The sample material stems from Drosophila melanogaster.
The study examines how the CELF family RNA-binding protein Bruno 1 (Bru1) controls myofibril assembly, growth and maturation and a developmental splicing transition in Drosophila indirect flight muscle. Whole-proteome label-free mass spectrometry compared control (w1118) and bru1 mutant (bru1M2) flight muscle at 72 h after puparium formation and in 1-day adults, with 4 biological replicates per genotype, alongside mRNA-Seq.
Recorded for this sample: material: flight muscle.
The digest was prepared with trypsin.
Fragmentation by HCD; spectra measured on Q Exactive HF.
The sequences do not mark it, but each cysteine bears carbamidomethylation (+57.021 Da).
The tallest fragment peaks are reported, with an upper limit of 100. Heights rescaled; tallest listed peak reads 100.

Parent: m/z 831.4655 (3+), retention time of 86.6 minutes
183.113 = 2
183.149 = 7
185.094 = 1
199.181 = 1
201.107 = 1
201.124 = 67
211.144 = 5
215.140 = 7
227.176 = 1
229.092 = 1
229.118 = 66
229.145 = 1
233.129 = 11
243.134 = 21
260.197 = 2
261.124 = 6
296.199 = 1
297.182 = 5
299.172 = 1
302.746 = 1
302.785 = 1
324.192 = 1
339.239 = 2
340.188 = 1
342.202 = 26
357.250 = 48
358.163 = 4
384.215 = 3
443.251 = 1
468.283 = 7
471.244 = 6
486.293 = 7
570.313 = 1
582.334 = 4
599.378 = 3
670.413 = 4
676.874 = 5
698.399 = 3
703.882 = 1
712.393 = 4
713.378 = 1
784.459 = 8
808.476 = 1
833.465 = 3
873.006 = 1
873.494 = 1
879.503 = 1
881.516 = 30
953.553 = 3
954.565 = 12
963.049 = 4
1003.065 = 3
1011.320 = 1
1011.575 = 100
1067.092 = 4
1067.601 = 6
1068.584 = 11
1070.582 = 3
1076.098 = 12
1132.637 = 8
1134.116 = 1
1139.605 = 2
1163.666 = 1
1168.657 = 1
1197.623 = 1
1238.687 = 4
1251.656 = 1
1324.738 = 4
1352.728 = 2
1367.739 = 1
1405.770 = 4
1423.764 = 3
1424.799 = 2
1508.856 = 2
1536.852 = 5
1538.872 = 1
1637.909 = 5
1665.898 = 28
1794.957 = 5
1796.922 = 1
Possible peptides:
1. DLLEPYPALRGVVDAVNALEPIK (confident, 99%)
Modifications: none | Formula: C114H186N28O34 | Theoretical neutral mass: 2491.3686 Da | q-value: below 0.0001 | Precursor neutral mass: 2491.375 Da
Interpreted peaks: 260.197 [y2 +IK]; 357.250 [y3 +P]; 486.293 [y4 +E]; 599.378 [y5 +L]; 670.413 [y6 +A]; 784.459 [y7 +N]; 954.565 [y9 +AV]; 881.516 [y17 2+]; 963.049 [y18 2+ +Y]; 1011.575 [y19 2+ +P]; 1076.098 [y20 2+ +E]; 1132.637 [y21 2+ +L]; 229.118 [b2 +DL]; 342.202 [b3 +L]; 471.244 [b4 +E]; 1324.738 [b12]; 339.239 [y3-H2O]; 468.283 [y4-H2O]; 384.215 [y7-NH3 2+]; 873.006 [y17-NH3 2+]; 1003.065 [y19-NH3 2+]; 1067.092 [y20-H2O 2+]; 324.192 [b3-H2O]; 703.882 [b13-NH3 2+]; 201.124 [a2]; 443.251 [a4]; 183.149 [int PI-CO]; 199.181 [int LL-CO]; 211.144 [int PI]; 215.140 [int LE-CO]; 227.176 [int LL]; 233.129 [int PY-CO]; 243.134 [int LE]; 261.124 [int PY]; 299.172 [int NAL]; 340.188 [int LEP]; 698.399 [int PYPALR]; 1067.601 [y20-H2O 2+ isotope]